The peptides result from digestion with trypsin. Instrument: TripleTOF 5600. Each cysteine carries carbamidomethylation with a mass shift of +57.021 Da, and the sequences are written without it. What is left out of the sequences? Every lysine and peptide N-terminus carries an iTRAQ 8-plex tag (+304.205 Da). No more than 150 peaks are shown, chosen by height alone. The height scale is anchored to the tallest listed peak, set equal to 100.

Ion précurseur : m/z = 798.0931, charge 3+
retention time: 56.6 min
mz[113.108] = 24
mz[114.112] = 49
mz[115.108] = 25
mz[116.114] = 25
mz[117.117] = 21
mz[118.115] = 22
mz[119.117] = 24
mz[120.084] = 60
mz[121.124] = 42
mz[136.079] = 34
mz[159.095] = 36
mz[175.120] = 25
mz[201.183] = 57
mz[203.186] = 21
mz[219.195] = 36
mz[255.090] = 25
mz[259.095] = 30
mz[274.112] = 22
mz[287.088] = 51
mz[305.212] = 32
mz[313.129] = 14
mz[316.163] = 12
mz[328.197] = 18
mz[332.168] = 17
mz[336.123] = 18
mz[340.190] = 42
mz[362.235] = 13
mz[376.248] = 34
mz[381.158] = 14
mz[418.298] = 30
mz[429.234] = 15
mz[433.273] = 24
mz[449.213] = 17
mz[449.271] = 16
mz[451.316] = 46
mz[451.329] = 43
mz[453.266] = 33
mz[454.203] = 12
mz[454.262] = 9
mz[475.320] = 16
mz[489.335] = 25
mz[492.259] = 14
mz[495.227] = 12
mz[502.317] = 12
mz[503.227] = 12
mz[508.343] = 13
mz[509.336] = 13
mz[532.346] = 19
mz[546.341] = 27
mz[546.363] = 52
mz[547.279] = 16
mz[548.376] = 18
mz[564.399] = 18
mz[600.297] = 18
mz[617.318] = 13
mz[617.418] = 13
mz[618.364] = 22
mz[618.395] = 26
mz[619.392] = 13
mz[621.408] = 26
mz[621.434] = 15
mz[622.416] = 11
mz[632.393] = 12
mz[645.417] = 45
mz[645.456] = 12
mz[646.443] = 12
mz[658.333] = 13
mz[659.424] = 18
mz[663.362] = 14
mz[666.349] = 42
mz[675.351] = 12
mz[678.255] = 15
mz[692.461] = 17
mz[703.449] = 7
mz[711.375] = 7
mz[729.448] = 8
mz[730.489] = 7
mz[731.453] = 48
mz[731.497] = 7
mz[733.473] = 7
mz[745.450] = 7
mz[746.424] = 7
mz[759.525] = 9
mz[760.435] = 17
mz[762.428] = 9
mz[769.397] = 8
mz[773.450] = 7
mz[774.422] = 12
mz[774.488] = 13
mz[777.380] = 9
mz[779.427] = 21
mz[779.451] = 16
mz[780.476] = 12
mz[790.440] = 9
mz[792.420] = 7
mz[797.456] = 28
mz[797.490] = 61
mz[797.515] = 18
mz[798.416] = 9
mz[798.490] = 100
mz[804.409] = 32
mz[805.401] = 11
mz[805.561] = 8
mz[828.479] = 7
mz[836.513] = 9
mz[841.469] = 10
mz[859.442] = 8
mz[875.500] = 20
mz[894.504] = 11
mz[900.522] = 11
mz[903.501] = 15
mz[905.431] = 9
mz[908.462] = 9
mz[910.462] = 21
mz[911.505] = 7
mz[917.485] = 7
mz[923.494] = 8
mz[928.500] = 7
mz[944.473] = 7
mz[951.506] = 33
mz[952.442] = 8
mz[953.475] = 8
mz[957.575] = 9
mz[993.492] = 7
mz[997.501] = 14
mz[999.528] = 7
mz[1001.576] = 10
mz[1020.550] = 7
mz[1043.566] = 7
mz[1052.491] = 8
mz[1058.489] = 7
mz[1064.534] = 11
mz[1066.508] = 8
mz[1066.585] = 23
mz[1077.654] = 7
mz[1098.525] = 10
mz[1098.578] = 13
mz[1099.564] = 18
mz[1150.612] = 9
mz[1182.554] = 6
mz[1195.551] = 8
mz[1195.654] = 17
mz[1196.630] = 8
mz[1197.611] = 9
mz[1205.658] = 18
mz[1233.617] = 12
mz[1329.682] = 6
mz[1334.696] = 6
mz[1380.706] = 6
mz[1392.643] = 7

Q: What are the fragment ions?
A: 175.12 y1 +R; 666.35 y5; 779.45 y6 +L; 997.50 y8 +SM; 1098.58 y9 +T; 1197.61 y10 +V; 952.44 y16^2+; 418.30 b1 +L; 489.34 b2 +A; 618.36 b3 +E; 731.45 b4 +I; 1066.59 b7 +YGD; 449.21 y3-NH3; 762.43 y6-NH3; 792.42 precursor-NH3^3+; 1196.63 precursor^2+; 305.21 tag ion; 113.11 reporter; 114.11 reporter; 115.11 reporter; 116.11 reporter; 117.12 reporter; 118.12 reporter; 119.12 reporter

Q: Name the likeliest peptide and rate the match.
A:
1) LAEIYGDEVTSMLTVQYR: 99%

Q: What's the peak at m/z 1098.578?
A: Assignment for m/z 1098.578: y9, i.e. the last 9 residues (TSMLTVQYR), charge 1+.